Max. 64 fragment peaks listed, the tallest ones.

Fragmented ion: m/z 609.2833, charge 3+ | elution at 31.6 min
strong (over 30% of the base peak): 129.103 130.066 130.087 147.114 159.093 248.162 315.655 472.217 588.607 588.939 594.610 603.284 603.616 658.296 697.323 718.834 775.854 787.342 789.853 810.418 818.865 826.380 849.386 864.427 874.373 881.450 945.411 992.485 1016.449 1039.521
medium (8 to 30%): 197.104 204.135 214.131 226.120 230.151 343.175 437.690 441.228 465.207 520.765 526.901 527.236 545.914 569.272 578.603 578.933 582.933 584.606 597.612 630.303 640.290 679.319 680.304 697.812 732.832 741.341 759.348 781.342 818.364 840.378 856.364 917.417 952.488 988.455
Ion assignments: none
Top hit: unidentified

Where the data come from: The proteins were cleaved with trypsin. Spectra from Orbitrap Exploris 480, fragmentation method HCD.